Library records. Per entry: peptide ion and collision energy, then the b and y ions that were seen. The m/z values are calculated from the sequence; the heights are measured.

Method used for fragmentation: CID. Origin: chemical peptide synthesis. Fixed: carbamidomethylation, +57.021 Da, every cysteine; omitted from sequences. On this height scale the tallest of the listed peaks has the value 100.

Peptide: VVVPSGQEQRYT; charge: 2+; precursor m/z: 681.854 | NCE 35
199.144 / 3 b2;
298.213 / 7 b3;
439.230 / 2 y3;
533.252 / 100 y9²⁺;
540.793 / 3 b10²⁺;
567.289 / 3 y4;
582.786 / 63 y10²⁺;
622.325 / 26 b11²⁺;
696.331 / 2 y5;
796.420 / 1 b8;
824.390 / 1 y6;
881.411 / 3 y7;
924.479 / 2 b9;
968.443 / 2 y8;
1065.496 / 54 y9;
1080.580 / 2 b10;
1164.564 / 5 y10

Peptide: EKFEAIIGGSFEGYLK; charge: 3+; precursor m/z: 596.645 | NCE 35
240.644 / 3 y4²⁺;
258.145 / 3 b2;
260.197 / 13 y2;
359.692 / 8 b6²⁺;
378.700 / 10 y6²⁺;
405.213 / 2 b3;
416.234 / 60 b7²⁺;
422.216 / 15 y7²⁺;
423.260 / 12 y3;
444.745 / 40 b8²⁺;
450.727 / 22 y8²⁺;
473.256 / 15 b9²⁺;
479.237 / 63 y9²⁺;
480.282 / 40 y4;
516.772 / 20 b10²⁺;
534.256 / 10 b4;
535.779 / 85 y10²⁺;
590.306 / 18 b11²⁺;
605.293 / 10 b5;
609.324 / 38 y5;
627.840 / 3 y12²⁺;
654.827 / 33 b12²⁺;
683.338 / 15 b13²⁺;
692.361 / 3 y13²⁺;
718.377 / 100 b6;
756.393 / 48 y6;
764.870 / 45 b14²⁺;
765.896 / 17 y14²⁺;
821.412 / 42 b15²⁺;
829.943 / 5 y15²⁺;
831.461 / 43 b7;
843.425 / 23 y7;
888.483 / 12 b8;
900.446 / 58 y8;
945.504 / 5 b9;
957.468 / 92 y9;
1070.552 / 12 y10

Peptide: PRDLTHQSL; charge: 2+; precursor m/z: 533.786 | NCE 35
219.134 / 1 y2;
254.161 / 3 b2;
347.193 / 9 y3;
360.693 / 9 b6²⁺;
369.188 / 15 b3;
424.722 / 100 b7²⁺;
468.238 / 56 b8²⁺;
482.272 / 4 b4;
484.251 / 7 y4;
485.259 / 2 y8²⁺;
583.320 / 9 b5;
585.299 / 3 y5;
698.383 / 2 y6;
720.379 / 36 b6;
813.410 / 2 y7;
848.437 / 2 b7

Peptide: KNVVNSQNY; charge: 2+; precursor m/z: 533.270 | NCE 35
182.081 / 28 y1;
243.145 / 3 b2;
278.166 / 5 b5²⁺;
296.124 / 38 y2;
342.214 / 27 b3;
385.711 / 6 b7²⁺;
424.183 / 55 y3;
441.282 / 88 b4;
442.733 / 100 b8²⁺;
511.215 / 70 y4;
555.325 / 41 b5;
625.258 / 74 y5;
642.357 / 15 b6;
724.326 / 30 y6;
770.416 / 71 b7;
823.394 / 8 y7;
884.458 / 65 b8;
937.437 / 2 y8

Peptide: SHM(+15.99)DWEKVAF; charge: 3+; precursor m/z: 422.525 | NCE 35
166.086 / 17 y1;
237.123 / 4 y2;
336.192 / 2 y3;
337.124 / 28 b5²⁺;
390.208 / 3 y6²⁺;
401.645 / 12 b6²⁺;
464.287 / 13 y4;
465.692 / 5 b7²⁺;
487.161 / 3 b4;
515.227 / 10 b8²⁺;
550.745 / 100 b9²⁺;
593.329 / 20 y5;
673.240 / 2 b5;
802.282 / 2 b6

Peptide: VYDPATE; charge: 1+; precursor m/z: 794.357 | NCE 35
249.108 / 5 y2;
320.145 / 1 y3;
378.166 / 2 b3;
417.198 / 100 y4;
532.225 / 35 y5;
546.256 / 28 b5;
647.304 / 77 b6

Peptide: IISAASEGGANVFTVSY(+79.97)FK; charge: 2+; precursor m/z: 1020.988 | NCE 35
294.181 / 5 y2;
385.245 / 2 b4;
456.282 / 7 b5;
537.211 / 13 y3;
543.314 / 4 b6;
592.773 / 4 y9²⁺;
624.243 / 65 y4;
628.292 / 2 y10²⁺;
656.802 / 4 y11²⁺;
672.356 / 8 b7;
685.313 / 3 y12²⁺;
723.311 / 17 y5;
729.378 / 4 b8;
749.834 / 7 y13²⁺;
786.399 / 9 b9;
793.350 / 9 y14²⁺;
824.359 / 39 y6;
828.869 / 5 y15²⁺;
857.436 / 16 b10;
864.387 / 5 y16²⁺;
907.904 / 23 y17²⁺;
964.445 / 16 y18²⁺;
971.427 / 100 y7;
1070.496 / 45 y8;
1184.539 / 28 y9;
1217.616 / 17 b13;
1255.576 / 11 y10;
1312.597 / 26 y11;
1318.664 / 6 b14;
1369.619 / 47 y12;
1417.732 / 24 b15;
1498.661 / 5 y13;
1504.764 / 10 b16;
1585.693 / 23 y14;
1656.731 / 4 y15;
1727.768 / 2 y16;
1747.794 / 4 b17;
1814.800 / 2 y17;
1894.862 / 5 b18

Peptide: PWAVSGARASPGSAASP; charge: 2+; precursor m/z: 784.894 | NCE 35
284.139 / 2 b2;
355.176 / 4 b3;
454.245 / 3 b4;
540.783 / 1 b11²⁺;
541.277 / 2 b5;
586.283 / 18 y7;
648.328 / 11 b14²⁺;
669.336 / 3 b7;
673.315 / 3 y8;
683.847 / 36 b15²⁺;
727.363 / 100 b16²⁺;
736.368 / 5 y16²⁺;
744.352 / 3 y9;
825.437 / 3 b8;
896.474 / 4 b9;
900.453 / 1 y10;
971.490 / 2 y11;
983.506 / 20 b10;
1028.512 / 6 y12;
1115.544 / 4 y13;
1214.612 / 2 y14;
1224.612 / 2 b13;
1285.650 / 3 y15;
1295.649 / 1 b14;
1366.686 / 3 b15

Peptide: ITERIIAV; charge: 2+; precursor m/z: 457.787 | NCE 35
189.123 / 3 y2;
363.729 / 5 b6²⁺;
399.248 / 100 b7²⁺;
700.435 / 2 y6;
726.451 / 9 b6;
797.488 / 6 b7

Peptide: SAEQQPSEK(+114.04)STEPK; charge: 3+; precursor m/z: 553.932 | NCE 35
159.076 / 3 b2;
244.166 / 16 y2;
288.119 / 5 b3;
373.208 / 2 y3;
402.217 / 10 y6²⁺;
416.178 / 6 b4;
466.738 / 4 y7²⁺;
474.256 / 8 y4;
510.254 / 11 y8²⁺;
544.236 / 22 b5;
558.780 / 10 y9²⁺;
561.288 / 8 y5;
622.810 / 16 y10²⁺;
641.289 / 3 b6;
644.294 / 2 b11²⁺;
686.839 / 29 y11²⁺;
708.815 / 8 b12²⁺;
728.321 / 3 b7;
751.360 / 100 y12²⁺;
786.879 / 9 y13²⁺;
803.426 / 3 y6;
857.364 / 2 b8;
932.468 / 2 y7;
1019.500 / 2 y8;
1116.553 / 4 y9

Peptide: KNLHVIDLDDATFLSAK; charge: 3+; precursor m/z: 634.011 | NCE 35
218.150 / 3 y2;
243.145 / 3 b2;
283.171 / 2 y5²⁺;
296.682 / 1 b5²⁺;
305.182 / 19 y3;
333.695 / 3 y6²⁺;
353.224 / 14 b6²⁺;
356.229 / 6 b3;
369.213 / 3 y7²⁺;
410.737 / 21 b7²⁺;
418.266 / 28 y4;
426.727 / 2 y8²⁺;
467.279 / 66 b8²⁺;
484.240 / 7 y9²⁺;
493.288 / 9 b4;
524.793 / 100 b9²⁺;
540.782 / 10 y10²⁺;
565.334 / 52 y5;
582.306 / 82 b10²⁺;
592.357 / 12 b5;
598.296 / 10 y11²⁺;
617.825 / 87 b11²⁺;
654.838 / 5 y12²⁺;
666.382 / 72 y6;
668.349 / 54 b12²⁺;
704.372 / 4 y13²⁺;
705.441 / 18 b6;
737.419 / 34 y7;
741.883 / 21 b13²⁺;
772.901 / 14 y14²⁺;
798.425 / 30 b14²⁺;
820.468 / 26 b7;
829.443 / 5 y15²⁺;
841.941 / 29 b15²⁺;
852.446 / 45 y8;
877.460 / 13 b16²⁺;
886.465 / 4 y16²⁺;
933.552 / 11 b8;
967.473 / 26 y9;
1048.579 / 6 b9;
1080.557 / 3 y10;
1163.605 / 2 b10;
1195.584 / 5 y11;
1234.643 / 1 b11

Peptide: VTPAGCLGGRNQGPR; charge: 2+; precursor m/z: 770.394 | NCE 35
272.172 / 5 y2;
329.193 / 8 y3;
392.712 / 3 y7²⁺;
421.223 / 5 y8²⁺;
457.252 / 8 y4;
477.765 / 12 y9²⁺;
557.780 / 5 y10²⁺;
571.295 / 26 y5;
586.265 / 12 b6;
634.812 / 2 b13²⁺;
670.336 / 100 y13²⁺;
683.338 / 2 b14²⁺;
720.860 / 11 y14²⁺;
727.396 / 11 y6;
756.371 / 3 b8;
841.439 / 5 y8;
954.523 / 3 y9;
969.493 / 9 b10;
1083.536 / 12 b11;
1171.575 / 3 y11;
1211.595 / 11 b12;
1242.612 / 2 y12;
1268.616 / 14 b13;
1339.665 / 3 y13;
1365.669 / 6 b14

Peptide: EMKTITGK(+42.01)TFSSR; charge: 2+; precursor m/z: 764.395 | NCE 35
261.090 / 3 b2;
262.151 / 4 y2;
349.183 / 7 y3;
352.686 / 2 b6²⁺;
381.197 / 1 b7²⁺;
389.185 / 7 b3;
463.241 / 2 y8²⁺;
490.233 / 11 b4;
496.251 / 11 y4;
516.773 / 2 b9²⁺;
570.306 / 2 y10²⁺;
590.308 / 3 b10²⁺;
597.299 / 26 y5;
603.317 / 18 b5;
634.354 / 69 y11²⁺;
677.340 / 1 b12²⁺;
699.874 / 77 y12²⁺;
704.365 / 16 b6;
824.426 / 58 y7;
925.474 / 100 y8;
931.492 / 4 b8;
1032.539 / 3 b9;
1038.558 / 51 y9;
1139.605 / 62 y10;
1179.608 / 2 b10;
1266.640 / 2 b11;
1267.700 / 4 y11;
1353.672 / 2 b12

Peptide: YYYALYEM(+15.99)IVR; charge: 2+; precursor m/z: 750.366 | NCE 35
274.187 / 16 y2;
327.134 / 32 b2;
332.178 / 2 y5²⁺;
387.271 / 11 y3;
470.252 / 10 y7²⁺;
490.197 / 38 b3;
505.771 / 11 y8²⁺;
534.307 / 27 y4;
561.234 / 24 b4;
587.302 / 21 y9²⁺;
663.349 / 45 y5;
668.834 / 14 y10²⁺;
674.318 / 59 b5;
826.413 / 100 y6;
837.382 / 33 b6;
939.497 / 65 y7;
966.424 / 10 b7;
1010.534 / 40 y8;
1113.460 / 16 b8;
1173.597 / 52 y9;
1226.544 / 31 b9;
1325.612 / 52 b10;
1336.661 / 11 y10